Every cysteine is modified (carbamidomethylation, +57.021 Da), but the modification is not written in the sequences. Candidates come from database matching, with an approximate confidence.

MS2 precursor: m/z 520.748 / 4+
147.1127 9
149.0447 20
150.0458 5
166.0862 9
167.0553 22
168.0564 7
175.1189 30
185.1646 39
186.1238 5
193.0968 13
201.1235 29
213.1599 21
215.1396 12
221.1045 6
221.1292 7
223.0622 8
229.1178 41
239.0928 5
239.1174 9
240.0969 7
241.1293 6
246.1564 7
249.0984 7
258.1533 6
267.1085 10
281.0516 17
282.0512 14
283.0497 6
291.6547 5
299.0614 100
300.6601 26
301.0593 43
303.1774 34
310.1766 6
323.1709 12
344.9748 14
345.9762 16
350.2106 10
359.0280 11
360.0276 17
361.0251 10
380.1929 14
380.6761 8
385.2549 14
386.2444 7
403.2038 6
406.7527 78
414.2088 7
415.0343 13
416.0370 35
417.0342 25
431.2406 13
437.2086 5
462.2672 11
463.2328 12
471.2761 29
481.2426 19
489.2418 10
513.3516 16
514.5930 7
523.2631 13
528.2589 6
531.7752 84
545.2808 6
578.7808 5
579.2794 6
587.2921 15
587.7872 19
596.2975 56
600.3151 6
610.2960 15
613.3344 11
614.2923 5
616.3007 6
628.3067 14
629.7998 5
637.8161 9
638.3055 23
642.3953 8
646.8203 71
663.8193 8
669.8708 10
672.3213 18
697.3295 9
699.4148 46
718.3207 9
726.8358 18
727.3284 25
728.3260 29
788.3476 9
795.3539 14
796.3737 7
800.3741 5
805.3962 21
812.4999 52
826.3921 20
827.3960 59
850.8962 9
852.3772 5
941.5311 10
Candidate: LEHTFCTETRPYNQGAR (0.99)
Modifications: only the fixed ones
Monoisotopic mass: 2078.9592 Da
Bond coverage: 12 of 16
Source protein: Methylthioribose-1-phosphate isomerase (Mri1, Q9CQT1)
Position in protein: 194-210
Taxon: Mus musculus
Peaks accounted for: 175.1189 -> y1 | 215.1396 -> a2 | 246.1564 -> y2 | 303.1774 -> y3 | 380.1929 -> b3 | 403.2038 -> y7++ | 414.2088 -> y4-NH3 | 431.2406 -> y4 | 463.2328 -> b4-H2O | 481.2426 -> b4 | 523.2631 -> y9-NH3++ | 528.2589 -> y5-NH3 | 531.7752 -> y9++ | 545.2808 -> y5 | 587.2921 -> y10-H2O++ | 587.7872 -> y10-NH3++ | 596.2975 -> y10++ | 600.3151 -> a5 | 610.2960 -> b5-H2O | 628.3067 -> b5 | 637.8161 -> y11-H2O++ | 646.8203 -> y11++ | 718.3207 -> y12-NH3++ | 726.8358 -> y12++ | 788.3476 -> b6 | 800.3741 -> y13++ | 805.3962 -> y7 | 850.8962 -> y14++
Further peaks fit a co-eluting peptide: VELGEKPLR (2+), giving 229.1178 -> b2 | 385.2549 -> y3 | 513.3516 -> y4 | 642.3953 -> y5 | 699.4148 -> y6 | 812.4999 -> y7

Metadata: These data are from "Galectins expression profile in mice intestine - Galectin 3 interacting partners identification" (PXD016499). The origin of the sample is Mus musculus. The sample: strain: C57BL/6; material: jejunum enterocytes. Digestion: trypsin. Fragment ions were generated by HCD.